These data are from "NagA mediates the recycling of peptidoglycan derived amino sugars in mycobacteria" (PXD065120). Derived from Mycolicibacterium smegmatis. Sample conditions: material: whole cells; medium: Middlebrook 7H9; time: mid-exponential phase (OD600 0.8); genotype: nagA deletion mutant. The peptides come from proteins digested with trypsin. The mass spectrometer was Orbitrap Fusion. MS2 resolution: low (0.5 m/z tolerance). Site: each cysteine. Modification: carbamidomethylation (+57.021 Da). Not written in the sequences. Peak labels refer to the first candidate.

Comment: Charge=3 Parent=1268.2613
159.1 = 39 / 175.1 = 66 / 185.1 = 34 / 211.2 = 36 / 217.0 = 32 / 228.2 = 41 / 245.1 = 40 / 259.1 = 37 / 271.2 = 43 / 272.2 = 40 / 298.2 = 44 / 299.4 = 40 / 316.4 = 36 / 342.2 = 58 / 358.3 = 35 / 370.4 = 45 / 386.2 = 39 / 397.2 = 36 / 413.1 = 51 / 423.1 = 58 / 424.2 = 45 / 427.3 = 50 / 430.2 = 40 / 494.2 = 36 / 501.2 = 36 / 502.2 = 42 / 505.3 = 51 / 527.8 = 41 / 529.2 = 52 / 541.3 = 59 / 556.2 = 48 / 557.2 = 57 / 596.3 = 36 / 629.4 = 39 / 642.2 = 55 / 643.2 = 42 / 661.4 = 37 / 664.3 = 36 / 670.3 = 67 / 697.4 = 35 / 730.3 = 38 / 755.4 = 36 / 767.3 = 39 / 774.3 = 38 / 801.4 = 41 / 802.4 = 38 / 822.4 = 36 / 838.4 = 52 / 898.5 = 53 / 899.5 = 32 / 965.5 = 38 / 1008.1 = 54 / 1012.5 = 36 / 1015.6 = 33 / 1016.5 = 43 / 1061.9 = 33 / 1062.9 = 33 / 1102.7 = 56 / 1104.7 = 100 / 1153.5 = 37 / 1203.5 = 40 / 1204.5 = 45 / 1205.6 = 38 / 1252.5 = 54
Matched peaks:
175.1 y1
505.3 y5
767.3 y7
838.4 y8
1252.5 y12
423.1 b3
1016.5 b9
1153.5 b10
Best match: FCDLPGVVQHFSIPASAFDESVFEDGLAFDGSSVR
Confidence in the match: 0.90
Mods: only the fixed ones; Monoisotopic mass: 3801.7621 Da; Error: -0.0 ppm; Intensity explained: 14%; Bonds covered: 8 of 34; Organism: Mycolicibacterium smegmatis; Residues the ladder does not order: F1-D3, L4-Q9, F11-F23, E24-L27, F29-D30, G31-V34